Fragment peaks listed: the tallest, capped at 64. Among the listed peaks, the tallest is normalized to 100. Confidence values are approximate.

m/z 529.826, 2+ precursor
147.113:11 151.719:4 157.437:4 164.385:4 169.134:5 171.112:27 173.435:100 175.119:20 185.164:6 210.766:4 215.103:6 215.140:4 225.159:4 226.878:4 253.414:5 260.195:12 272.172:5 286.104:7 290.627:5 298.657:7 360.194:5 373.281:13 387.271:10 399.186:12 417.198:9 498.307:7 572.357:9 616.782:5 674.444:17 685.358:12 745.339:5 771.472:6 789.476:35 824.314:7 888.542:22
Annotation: y1 147.113, y2 260.195, y3 373.281, y6 674.444, y7 789.476, y8 888.542, b2 171.112, y7-H2O 771.472, DTSI internal 417.198
Best hit: GLVDTSIILK, 99%
Modified residues: none
Formula: C48H87N11O15
Calculated mass: 1057.6383 Da
Bond coverage: 6 of 9
Taxon: Clostridioides difficile
Observed mass: 1057.637 Da
Residues whose order the peaks leave open: G1-L2, T5-I7

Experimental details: The sample was taken from Clostridioides difficile 630. RNA-binding proteins of Clostridium difficile strain 630 were captured from cell lysate with biotinylated bait RNAs on streptavidin beads and identified by mass spectrometry. The peptides come from proteins digested with trypsin. For these measurements the instrument was Orbitrap Fusion and fragmentation was done by HCD.